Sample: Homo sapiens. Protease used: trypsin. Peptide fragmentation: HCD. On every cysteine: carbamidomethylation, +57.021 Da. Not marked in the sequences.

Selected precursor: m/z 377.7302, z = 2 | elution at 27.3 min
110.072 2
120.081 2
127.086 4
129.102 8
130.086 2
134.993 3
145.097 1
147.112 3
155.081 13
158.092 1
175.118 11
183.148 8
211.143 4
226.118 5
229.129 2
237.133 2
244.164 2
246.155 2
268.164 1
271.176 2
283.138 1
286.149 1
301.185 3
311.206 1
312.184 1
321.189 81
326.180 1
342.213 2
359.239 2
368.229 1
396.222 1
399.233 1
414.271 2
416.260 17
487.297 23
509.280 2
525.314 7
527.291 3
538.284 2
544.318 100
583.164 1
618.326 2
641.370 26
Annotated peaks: 127.086 = PG-CO internal; 155.081 = PG internal; 158.092 = y1-NH3; 175.118 = y1; 183.148 = a2; 211.143 = b2; 226.118 = PGA internal; 229.129 = y2-NH3; 246.155 = y2; 268.164 = b3; 283.138 = PGAG internal; 321.189 = y7(2+); 342.213 = y3-NH3; 359.239 = y3; 368.229 = a5; 396.222 = b5; 399.233 = y4-NH3; 416.260 = y4; 487.297 = y5; 527.291 = y6-NH3; 544.318 = y6; 641.370 = y7
Likeliest peptide: LPGAGLAR - 0.99
Mods: none | Chemical formula: C33H59N11O9 | Calculated monoisotopic mass: 753.4497 Da | Share of listed intensity explained: 86% | Protein: 2-oxoisovalerate dehydrogenase subunit beta, mitochondrial (BCKDHB, P21953) | Protein positions: 26-33 | Protein's organism: Homo sapiens | Precursor neutral mass: 753.446 Da | Order not shown by the fragments: none